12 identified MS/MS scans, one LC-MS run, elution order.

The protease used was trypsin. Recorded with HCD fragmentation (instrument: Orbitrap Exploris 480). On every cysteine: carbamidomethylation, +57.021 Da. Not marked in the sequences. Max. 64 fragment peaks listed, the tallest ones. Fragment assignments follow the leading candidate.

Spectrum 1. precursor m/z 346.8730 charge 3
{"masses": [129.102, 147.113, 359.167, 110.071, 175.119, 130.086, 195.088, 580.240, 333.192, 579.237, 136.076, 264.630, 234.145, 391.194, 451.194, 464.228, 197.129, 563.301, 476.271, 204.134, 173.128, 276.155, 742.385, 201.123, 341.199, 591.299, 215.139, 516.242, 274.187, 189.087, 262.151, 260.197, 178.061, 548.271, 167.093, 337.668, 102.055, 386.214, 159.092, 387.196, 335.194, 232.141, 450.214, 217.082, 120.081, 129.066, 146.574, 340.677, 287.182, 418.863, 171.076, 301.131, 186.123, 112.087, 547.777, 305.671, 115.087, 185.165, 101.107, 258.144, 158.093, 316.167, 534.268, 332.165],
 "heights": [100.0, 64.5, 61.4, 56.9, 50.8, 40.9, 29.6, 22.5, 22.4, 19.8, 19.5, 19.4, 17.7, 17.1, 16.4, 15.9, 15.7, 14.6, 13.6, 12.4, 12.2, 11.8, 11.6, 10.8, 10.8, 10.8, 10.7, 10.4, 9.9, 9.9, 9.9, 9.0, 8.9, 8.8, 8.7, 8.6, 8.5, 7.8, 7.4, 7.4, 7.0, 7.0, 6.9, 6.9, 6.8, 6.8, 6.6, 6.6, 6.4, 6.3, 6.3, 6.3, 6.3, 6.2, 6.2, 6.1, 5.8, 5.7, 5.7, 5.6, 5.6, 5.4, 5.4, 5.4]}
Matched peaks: 147.113 is y1; 260.197 is y2; 340.677 is b6^2; 129.102 is y1-H2O; 130.086 is y1-NH3; 332.165 is b6-NH3^2; 101.107 is a1; 341.199 is prec-NH3^3; 110.071 is H immonium
Leading candidate: KNQAHTVIK
Confidence: 0.90
Modifications: none
Calculated monoisotopic mass: 1037.5982 Da
Matched intensity: 31%
Bonds covered: 3 of 8
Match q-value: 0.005
Observed mass: 1037.597 Da

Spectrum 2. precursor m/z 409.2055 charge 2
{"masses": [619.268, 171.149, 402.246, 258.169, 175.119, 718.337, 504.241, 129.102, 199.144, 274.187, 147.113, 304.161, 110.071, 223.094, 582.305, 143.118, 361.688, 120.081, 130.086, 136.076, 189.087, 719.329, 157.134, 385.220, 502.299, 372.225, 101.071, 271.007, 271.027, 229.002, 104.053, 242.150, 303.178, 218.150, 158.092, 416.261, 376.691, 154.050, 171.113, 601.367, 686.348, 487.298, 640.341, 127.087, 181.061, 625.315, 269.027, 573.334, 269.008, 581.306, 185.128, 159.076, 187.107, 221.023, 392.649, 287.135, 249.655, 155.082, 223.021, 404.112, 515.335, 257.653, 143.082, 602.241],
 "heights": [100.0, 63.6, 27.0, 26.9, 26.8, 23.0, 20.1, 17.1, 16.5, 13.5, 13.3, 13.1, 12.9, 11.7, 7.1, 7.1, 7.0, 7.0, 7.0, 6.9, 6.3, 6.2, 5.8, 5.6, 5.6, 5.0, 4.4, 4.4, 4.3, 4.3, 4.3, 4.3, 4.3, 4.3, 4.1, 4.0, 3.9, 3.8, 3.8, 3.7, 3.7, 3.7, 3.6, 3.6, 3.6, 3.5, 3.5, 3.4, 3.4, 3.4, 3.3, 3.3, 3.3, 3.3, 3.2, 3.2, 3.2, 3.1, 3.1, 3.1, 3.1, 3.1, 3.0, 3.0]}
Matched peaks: 175.119 is y1; 304.161 is y2; 504.241 is y4; 619.268 is y5; 718.337 is y6; 199.144 is b2; 158.092 is y1-NH3; 287.135 is y2-NH3; 602.241 is y5-NH3; 171.149 is a2
Leading candidate: VVDAEER
Confidence: 0.99
Modifications: none
Calculated monoisotopic mass: 816.3977 Da
Matched intensity: 46%
Bonds covered: 5 of 6
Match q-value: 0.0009
Observed mass: 816.396 Da

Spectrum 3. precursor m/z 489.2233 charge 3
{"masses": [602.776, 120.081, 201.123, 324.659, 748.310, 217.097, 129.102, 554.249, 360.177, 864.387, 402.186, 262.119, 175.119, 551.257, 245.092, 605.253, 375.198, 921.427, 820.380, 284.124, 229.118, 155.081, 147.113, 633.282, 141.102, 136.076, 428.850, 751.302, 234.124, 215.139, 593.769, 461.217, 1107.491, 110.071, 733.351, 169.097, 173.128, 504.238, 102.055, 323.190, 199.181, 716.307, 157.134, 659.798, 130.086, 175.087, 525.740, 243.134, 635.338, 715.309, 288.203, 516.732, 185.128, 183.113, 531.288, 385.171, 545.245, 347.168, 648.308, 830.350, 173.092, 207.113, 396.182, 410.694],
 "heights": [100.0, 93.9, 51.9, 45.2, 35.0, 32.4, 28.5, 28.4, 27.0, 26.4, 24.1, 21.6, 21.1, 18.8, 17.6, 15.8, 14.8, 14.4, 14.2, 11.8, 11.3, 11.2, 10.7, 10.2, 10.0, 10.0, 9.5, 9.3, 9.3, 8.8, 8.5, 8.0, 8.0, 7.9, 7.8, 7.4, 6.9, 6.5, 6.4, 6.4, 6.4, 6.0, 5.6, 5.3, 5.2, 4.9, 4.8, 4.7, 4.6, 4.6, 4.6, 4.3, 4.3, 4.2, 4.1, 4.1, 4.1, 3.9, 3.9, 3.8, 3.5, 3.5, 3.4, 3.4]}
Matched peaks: 175.119 is y1; 375.198 is y3; 605.253 is y5; 733.351 is y6; 820.380 is y7; 410.694 is y7^2; 921.427 is y8; 461.217 is y8^2; 525.740 is y9^2; 1107.491 is y10; 554.249 is y10^2; 602.776 is y11^2; 402.186 is y11^3; 659.798 is y12^2; 262.119 is b2; 516.732 is y9-H2O^2; 593.769 is y11-H2O^2; 245.092 is b2-NH3; 715.309 is b7-H2O; 234.124 is a2; 155.081 is internal PG; 284.124 is internal PGE; 385.171 is internal PGET; 102.055 is E immonium; 120.081 is F immonium
Leading candidate: FNPGETSKDDAER
Confidence: 0.99
Modifications: none
Calculated monoisotopic mass: 1464.6481 Da
Matched intensity: 50%
Bonds covered: 10 of 12
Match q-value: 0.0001
Observed mass: 1464.648 Da

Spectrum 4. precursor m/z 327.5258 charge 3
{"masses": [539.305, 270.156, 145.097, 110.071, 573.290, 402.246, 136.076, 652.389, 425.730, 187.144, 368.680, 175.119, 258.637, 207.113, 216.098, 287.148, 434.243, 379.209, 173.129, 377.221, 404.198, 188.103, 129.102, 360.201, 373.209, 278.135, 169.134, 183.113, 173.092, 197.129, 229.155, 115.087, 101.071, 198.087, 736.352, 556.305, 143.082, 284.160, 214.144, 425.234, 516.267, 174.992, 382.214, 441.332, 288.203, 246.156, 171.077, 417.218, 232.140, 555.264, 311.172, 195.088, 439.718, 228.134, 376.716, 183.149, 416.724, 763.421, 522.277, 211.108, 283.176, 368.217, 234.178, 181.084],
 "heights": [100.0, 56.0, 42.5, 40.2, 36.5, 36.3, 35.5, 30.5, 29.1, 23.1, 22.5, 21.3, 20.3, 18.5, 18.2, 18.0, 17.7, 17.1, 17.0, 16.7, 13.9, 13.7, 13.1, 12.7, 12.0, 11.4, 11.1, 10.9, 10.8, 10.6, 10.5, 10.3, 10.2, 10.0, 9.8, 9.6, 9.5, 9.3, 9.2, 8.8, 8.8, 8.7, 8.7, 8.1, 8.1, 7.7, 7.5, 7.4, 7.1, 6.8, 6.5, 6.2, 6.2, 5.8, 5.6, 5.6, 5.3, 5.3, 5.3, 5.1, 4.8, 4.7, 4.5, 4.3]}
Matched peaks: 175.119 is y1; 288.203 is y2; 402.246 is y3; 539.305 is y4; 270.156 is y4^2; 652.389 is y5; 377.221 is y6^2; 434.243 is y7^2; 228.134 is b2; 522.277 is y4-NH3; 368.217 is y6-H2O^2; 425.730 is y7-NH3^2; 211.108 is b2-NH3; 311.172 is b3-H2O; 110.071 is H immonium
Leading candidate: LNTIHNLR
Confidence: 0.99
Modifications: none
Calculated monoisotopic mass: 979.5563 Da
Matched intensity: 39%
Bonds covered: 7 of 7
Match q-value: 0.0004
Observed mass: 979.556 Da
Probably mixed in: TAAYGHFGR [z=3] - 173.092 is b2; 232.140 is y2; 379.209 is y3; 516.267 is y4; 573.290 is y5; 736.352 is y6

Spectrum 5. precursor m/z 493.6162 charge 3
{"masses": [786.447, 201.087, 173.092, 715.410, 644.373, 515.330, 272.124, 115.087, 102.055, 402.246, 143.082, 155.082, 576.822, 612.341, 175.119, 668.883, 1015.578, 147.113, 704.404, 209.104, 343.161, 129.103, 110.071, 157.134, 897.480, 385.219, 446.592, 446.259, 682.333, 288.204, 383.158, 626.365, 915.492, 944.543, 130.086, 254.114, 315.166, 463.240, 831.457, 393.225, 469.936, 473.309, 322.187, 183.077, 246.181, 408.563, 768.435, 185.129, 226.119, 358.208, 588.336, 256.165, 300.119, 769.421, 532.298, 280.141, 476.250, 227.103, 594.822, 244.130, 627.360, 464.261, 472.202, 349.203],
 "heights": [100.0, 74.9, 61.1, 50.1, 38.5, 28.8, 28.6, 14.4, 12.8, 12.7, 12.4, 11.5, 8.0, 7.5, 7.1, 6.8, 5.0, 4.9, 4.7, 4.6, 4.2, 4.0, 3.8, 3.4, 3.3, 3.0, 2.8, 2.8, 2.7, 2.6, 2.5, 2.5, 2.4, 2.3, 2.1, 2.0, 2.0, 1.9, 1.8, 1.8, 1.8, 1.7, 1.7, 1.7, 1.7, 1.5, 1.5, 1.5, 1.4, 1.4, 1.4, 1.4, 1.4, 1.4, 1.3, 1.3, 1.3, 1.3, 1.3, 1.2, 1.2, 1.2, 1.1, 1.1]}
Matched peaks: 147.113 is y1; 246.181 is y2; 473.309 is y4; 588.336 is y5; 831.457 is y7; 944.543 is y8; 1015.578 is y9; 576.822 is y10^2; 612.341 is y11^2; 408.563 is y11^3; 668.883 is y12^2; 704.404 is y13^2; 469.936 is y13^3; 143.082 is b2; 256.165 is b3; 464.261 is b5; 446.259 is b9^2; 129.103 is y1-H2O; 130.086 is y1-NH3; 115.087 is a2; 110.071 is H immonium
Leading candidate: AAIAHAIDKDNLVK
Confidence: 0.90
Modifications: none
Calculated monoisotopic mass: 1477.8253 Da
Matched intensity: 16%
Bonds covered: 11 of 13
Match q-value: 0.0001
Observed mass: 1477.827 Da
Probably mixed in: AEAAEINLR [z=2] - 175.119 is y1; 201.087 is b2; 272.124 is b3; 288.204 is y2; 343.161 is b4; 402.246 is y3; 472.202 is b5; 515.330 is y4; 644.373 is y5; 715.410 is y6; 786.447 is y7; 915.492 is y8

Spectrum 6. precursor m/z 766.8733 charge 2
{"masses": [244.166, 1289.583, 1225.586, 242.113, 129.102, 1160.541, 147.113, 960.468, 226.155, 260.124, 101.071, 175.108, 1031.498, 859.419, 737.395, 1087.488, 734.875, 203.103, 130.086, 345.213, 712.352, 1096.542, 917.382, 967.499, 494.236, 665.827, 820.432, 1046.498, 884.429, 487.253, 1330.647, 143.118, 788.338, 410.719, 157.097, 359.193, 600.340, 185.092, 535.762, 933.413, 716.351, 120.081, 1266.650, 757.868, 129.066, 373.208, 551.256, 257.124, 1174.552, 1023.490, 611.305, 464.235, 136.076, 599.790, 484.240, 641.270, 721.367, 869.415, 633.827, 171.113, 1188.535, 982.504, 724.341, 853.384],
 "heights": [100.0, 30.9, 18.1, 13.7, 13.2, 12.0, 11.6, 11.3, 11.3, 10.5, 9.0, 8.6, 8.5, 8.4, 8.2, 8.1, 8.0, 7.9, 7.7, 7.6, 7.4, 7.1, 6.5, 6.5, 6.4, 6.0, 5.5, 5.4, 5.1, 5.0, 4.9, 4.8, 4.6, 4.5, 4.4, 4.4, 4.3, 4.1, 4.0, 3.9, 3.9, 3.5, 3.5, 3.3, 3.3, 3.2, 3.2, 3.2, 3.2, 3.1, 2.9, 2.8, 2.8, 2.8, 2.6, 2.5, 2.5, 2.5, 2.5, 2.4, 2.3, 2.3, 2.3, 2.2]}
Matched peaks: 147.113 is y1; 244.166 is y2; 359.193 is y3; 487.253 is y4; 600.340 is y5; 737.395 is y6; 884.429 is y7; 1031.498 is y8; 1160.541 is y9; 1330.647 is y11; 665.827 is y11^2; 716.351 is y12^2; 203.103 is b2; 260.124 is b3; 373.208 is b4; 933.413 is b8; 1046.498 is b9; 1174.552 is b10; 1289.583 is b11; 129.102 is y1-H2O; 130.086 is y1-NH3; 226.155 is y2-H2O; 820.432 is y7-CH4SO; 967.499 is y8-CH4SO; 1096.542 is y9-CH4SO; 1266.650 is y11-CH4SO; 633.827 is y11-CH4SO^2; 185.092 is b2-H2O; 242.113 is b3-H2O; 484.240 is b5-H2O; 869.415 is b8-CH4SO; 982.504 is b9-CH4SO; 1225.586 is b11-CH4SO; 175.108 is a2; 345.213 is a4; 734.875 is prec-CH4SO^2; 757.868 is prec-H2O^2; 143.118 is internal GI-CO; 171.113 is internal GI; 494.236 is internal HIQD; 101.071 is Q immonium; 120.081 is F immonium
Leading candidate: TTGIEFM[Oxidation]HIQDPK
Confidence: 0.99
Modifications: oxidation on M7
Calculated monoisotopic mass: 1531.7341 Da
Matched intensity: 81%
Bonds covered: 12 of 12
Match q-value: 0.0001
Observed mass: 1531.732 Da

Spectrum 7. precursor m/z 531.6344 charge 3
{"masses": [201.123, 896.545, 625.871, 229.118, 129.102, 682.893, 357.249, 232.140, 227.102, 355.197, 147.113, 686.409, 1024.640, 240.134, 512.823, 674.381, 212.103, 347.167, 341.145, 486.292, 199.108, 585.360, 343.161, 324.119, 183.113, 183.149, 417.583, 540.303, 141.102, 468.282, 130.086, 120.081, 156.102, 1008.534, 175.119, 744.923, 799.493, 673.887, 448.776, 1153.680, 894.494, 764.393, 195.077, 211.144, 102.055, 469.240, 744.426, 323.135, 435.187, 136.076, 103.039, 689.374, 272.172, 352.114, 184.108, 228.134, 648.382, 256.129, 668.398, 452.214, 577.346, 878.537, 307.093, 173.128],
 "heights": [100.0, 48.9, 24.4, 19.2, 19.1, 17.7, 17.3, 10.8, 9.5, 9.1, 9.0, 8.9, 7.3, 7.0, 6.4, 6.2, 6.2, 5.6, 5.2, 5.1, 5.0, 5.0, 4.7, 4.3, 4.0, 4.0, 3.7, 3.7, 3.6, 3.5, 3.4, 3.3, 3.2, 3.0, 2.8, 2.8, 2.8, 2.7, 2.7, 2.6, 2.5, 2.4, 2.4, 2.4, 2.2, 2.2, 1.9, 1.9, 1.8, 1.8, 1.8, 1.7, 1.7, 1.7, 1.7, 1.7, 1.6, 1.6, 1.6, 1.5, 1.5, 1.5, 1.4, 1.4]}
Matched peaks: 147.113 is y1; 357.249 is y3; 486.292 is y4; 585.360 is y5; 686.409 is y6; 799.493 is y7; 896.545 is y8; 448.776 is y8^2; 1024.640 is y9; 512.823 is y9^2; 1153.680 is y10; 577.346 is y10^2; 625.871 is y11^2; 417.583 is y11^3; 682.893 is y12^2; 229.118 is b2; 343.161 is b3; 1008.534 is b9; 129.102 is y1-H2O; 130.086 is y1-NH3; 468.282 is y4-H2O; 668.398 is y6-H2O; 878.537 is y8-H2O; 673.887 is y12-H2O^2; 674.381 is y12-NH3^2; 201.123 is a2; 183.149 is internal PI-CO; 184.108 is internal NP-CO; 199.108 is internal PE-CO; 211.144 is internal PI; 212.103 is internal NP; 227.102 is internal PE; 228.134 is internal IN; 323.135 is internal NPE-H2O; 341.145 is internal NPE; 355.197 is internal PEK; 469.240 is internal NPEK; 540.303 is internal PITVE; 102.055 is E immonium
Leading candidate: DINPEKPITVEPIK
Confidence: 0.99
Modifications: none
Calculated monoisotopic mass: 1591.8821 Da
Matched intensity: 84%
Bonds covered: 11 of 13
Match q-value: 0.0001
Observed mass: 1591.881 Da

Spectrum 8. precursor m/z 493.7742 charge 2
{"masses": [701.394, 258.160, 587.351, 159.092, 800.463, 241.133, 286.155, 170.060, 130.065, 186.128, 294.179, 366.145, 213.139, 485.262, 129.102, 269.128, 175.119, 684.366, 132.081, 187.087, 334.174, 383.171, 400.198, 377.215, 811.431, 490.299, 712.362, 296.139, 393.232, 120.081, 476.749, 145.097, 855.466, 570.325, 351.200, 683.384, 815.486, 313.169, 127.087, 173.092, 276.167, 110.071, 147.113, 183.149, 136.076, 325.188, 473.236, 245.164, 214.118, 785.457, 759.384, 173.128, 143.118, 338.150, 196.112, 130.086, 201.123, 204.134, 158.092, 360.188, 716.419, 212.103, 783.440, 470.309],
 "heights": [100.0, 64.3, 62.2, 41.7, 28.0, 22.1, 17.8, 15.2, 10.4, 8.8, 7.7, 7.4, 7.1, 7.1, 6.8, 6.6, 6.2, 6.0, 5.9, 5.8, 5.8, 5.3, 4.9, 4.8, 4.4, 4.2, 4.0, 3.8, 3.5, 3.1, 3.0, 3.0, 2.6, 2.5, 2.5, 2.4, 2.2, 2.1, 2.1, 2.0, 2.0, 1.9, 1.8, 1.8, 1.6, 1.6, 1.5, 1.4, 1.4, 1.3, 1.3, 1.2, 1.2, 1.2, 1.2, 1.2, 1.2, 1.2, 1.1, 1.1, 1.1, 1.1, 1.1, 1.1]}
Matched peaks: 175.119 is y1; 276.167 is y2; 377.215 is y3; 490.299 is y4; 587.351 is y5; 294.179 is y5^2; 701.394 is y6; 351.200 is y6^2; 800.463 is y7; 286.155 is b2; 400.198 is b3; 158.092 is y1-NH3; 360.188 is y3-NH3; 570.325 is y5-NH3; 683.384 is y6-H2O; 684.366 is y6-NH3; 783.440 is y7-NH3; 383.171 is b3-NH3; 258.160 is a2; 485.262 is prec-NH3^2; 212.103 is internal NP; 214.118 is internal VN; 325.188 is internal NPL; 159.092 is W immonium
Leading candidate: WVNPLTTR
Confidence: 0.99
Modifications: none
Calculated monoisotopic mass: 985.5345 Da
Matched intensity: 70%
Bonds covered: 7 of 7
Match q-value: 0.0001
Observed mass: 985.534 Da

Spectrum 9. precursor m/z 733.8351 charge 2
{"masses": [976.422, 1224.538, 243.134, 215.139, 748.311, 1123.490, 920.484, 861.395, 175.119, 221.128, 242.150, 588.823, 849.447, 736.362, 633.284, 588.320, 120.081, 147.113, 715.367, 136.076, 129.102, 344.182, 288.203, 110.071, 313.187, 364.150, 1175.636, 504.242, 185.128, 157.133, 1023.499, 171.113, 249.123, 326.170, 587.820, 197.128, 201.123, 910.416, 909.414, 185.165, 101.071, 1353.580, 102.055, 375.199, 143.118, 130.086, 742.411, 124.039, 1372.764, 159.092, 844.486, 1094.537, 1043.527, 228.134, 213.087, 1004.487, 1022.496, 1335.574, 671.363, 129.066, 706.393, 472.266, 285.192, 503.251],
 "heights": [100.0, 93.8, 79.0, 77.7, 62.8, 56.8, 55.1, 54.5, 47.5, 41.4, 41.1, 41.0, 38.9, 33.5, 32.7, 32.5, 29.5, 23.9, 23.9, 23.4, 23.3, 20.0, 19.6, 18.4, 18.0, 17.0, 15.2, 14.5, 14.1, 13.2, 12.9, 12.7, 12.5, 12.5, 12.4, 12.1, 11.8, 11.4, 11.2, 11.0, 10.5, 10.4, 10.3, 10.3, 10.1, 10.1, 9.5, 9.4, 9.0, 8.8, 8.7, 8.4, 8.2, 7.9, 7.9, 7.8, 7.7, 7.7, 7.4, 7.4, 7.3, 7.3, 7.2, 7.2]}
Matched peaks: 175.119 is y1; 375.199 is y3; 504.242 is y4; 633.284 is y5; 748.311 is y6; 861.395 is y7; 976.422 is y8; 1123.490 is y9; 1224.538 is y10; 1353.580 is y11; 243.134 is b2; 344.182 is b3; 1335.574 is y11-H2O; 326.170 is b3-H2O; 215.139 is a2; 221.128 is internal TF-CO; 249.123 is internal TF; 364.150 is internal TFD; 102.055 is E immonium; 120.081 is F immonium
Leading candidate: LETFDLDEEAER
Confidence: 0.99
Modifications: none
Calculated monoisotopic mass: 1465.6573 Da
Matched intensity: 53%
Bonds covered: 10 of 11
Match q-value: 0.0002
Observed mass: 1465.656 Da

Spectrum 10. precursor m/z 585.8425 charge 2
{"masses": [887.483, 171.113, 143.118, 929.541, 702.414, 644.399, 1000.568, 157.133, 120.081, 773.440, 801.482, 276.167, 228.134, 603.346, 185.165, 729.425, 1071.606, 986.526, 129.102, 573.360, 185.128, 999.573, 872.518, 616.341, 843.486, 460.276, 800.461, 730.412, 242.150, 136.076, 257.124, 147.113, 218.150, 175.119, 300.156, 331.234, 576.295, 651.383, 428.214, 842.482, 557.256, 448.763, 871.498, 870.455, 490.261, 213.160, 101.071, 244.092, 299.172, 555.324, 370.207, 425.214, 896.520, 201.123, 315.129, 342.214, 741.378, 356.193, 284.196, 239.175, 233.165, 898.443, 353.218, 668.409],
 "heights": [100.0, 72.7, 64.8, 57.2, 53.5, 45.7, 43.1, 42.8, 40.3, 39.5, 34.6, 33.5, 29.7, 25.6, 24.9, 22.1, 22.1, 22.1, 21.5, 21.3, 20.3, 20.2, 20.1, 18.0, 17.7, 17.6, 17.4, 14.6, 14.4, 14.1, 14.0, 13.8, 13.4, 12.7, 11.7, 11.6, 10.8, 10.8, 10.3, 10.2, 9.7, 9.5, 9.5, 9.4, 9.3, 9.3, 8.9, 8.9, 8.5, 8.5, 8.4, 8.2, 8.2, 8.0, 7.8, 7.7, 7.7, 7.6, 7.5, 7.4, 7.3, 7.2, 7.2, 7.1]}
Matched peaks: 175.119 is y1; 276.167 is y2; 490.261 is y4; 603.346 is y5; 702.414 is y6; 801.482 is y7; 872.518 is y8; 929.541 is y9; 242.150 is b3; 299.172 is b4; 370.207 is b5; 101.071 is a2; 342.214 is a5; 228.134 is internal GAV
Leading candidate: GAIGAVVLVDTR
Confidence: 0.85
Modifications: none
Calculated monoisotopic mass: 1169.6768 Da
Matched intensity: 25%
Bonds covered: 8 of 11
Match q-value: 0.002
Observed mass: 1169.670 Da
Probably mixed in: VAINEAIELAK [z=2] - 147.113 is y1; 171.113 is b2; 218.150 is y2; 284.196 is b3; 331.234 is y3; 460.276 is y4; 573.360 is y5; 644.399 is y6; 773.440 is y7; 887.483 is y8; 1000.568 is y9; 1071.606 is y10

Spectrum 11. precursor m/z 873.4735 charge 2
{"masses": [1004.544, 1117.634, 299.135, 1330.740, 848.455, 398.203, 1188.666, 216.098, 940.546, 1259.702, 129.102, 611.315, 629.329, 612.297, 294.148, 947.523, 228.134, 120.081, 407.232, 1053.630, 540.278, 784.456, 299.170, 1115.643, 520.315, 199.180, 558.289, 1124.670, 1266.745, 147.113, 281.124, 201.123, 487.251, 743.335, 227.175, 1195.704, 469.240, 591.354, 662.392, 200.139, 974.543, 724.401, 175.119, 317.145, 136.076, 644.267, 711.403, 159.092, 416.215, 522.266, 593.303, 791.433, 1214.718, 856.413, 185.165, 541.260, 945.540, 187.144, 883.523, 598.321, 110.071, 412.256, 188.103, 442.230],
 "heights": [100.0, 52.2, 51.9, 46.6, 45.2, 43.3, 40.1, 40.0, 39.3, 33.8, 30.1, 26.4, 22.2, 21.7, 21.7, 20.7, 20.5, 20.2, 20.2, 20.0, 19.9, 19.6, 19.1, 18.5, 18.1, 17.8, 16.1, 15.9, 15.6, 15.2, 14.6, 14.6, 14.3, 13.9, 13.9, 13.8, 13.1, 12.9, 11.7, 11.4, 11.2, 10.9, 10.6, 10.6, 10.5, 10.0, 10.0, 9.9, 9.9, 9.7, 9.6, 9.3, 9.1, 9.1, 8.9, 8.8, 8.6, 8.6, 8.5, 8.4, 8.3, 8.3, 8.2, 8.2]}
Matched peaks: 147.113 is y1; 591.354 is y5; 662.392 is y6; 791.433 is y7; 848.455 is y8; 947.523 is y9; 1004.544 is y10; 1117.634 is y11; 1188.666 is y12; 1259.702 is y13; 1330.740 is y14; 216.098 is b2; 317.145 is b3; 416.215 is b4; 487.251 is b5; 558.289 is b6; 629.329 is b7; 129.102 is y1-H2O; 299.135 is b3-H2O; 398.203 is b4-H2O; 469.240 is b5-H2O; 540.278 is b6-H2O; 541.260 is b6-NH3; 611.315 is b7-H2O; 612.297 is b7-NH3; 724.401 is b8-H2O; 188.103 is a2; 199.180 is internal LL-CO; 201.123 is internal TV; 227.175 is internal LL
Leading candidate: NTTVAAAIGVGEASLLMK
Confidence: 0.99
Modifications: none
Calculated monoisotopic mass: 1744.9393 Da
Matched intensity: 62%
Bonds covered: 13 of 17
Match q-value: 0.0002
Observed mass: 1744.932 Da

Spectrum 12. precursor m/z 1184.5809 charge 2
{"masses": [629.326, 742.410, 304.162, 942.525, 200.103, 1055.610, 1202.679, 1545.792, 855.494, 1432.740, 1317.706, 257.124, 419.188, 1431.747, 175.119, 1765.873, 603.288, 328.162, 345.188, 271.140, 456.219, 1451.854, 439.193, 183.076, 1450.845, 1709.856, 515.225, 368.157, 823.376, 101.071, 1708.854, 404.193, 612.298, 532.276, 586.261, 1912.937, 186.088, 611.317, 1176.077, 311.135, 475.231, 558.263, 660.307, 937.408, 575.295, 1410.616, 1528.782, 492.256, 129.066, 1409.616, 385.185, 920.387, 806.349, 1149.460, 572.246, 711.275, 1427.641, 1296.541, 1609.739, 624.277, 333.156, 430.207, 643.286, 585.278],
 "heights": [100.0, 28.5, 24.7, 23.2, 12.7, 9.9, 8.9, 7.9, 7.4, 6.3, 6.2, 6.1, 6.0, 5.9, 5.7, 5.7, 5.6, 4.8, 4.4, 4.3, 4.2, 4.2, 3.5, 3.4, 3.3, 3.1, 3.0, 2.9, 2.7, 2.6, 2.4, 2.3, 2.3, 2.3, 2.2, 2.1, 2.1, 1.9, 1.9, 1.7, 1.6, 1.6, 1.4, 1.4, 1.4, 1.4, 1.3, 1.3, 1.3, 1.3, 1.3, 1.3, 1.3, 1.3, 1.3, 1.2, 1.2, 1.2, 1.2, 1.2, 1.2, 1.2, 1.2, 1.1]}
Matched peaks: 175.119 is y1; 304.162 is y2; 419.188 is y3; 532.276 is y4; 629.326 is y5; 742.410 is y6; 855.494 is y7; 942.525 is y8; 1055.610 is y9; 1202.679 is y10; 1317.706 is y11; 1431.747 is y12; 1545.792 is y13; 1708.854 is y14; 1765.873 is y15; 1912.937 is y16; 200.103 is b2; 271.140 is b3; 328.162 is b4; 456.219 is b5; 603.288 is b6; 660.307 is b7; 823.376 is b8; 937.408 is b9; 611.317 is y5-H2O; 612.298 is y5-NH3; 183.076 is b2-NH3; 311.135 is b4-NH3; 439.193 is b5-NH3; 585.278 is b6-H2O; 586.261 is b6-NH3; 643.286 is b7-NH3; 806.349 is b8-NH3; 920.387 is b9-NH3; 1149.460 is b11-NH3; 1409.616 is b13-NH3; 1609.739 is b15-NH3; 575.295 is a6; 1176.077 is prec-NH3^2; 129.066 is internal AG; 186.088 is internal GQ; 257.124 is internal QAG; 333.156 is internal GQF; 385.185 is internal QAGQ; 404.193 is internal AGQF; 101.071 is Q immonium; 1410.616 is b13-NH3 iso1; 1432.740 is y12 iso1; 1709.856 is y14 iso1
Leading candidate: AQAGQFGYNNDFLSLLPLDER
Confidence: 0.95
Modifications: none
Calculated monoisotopic mass: 2367.1495 Da
Matched intensity: 92%
Bonds covered: 19 of 20
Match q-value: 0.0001
Observed mass: 2367.147 Da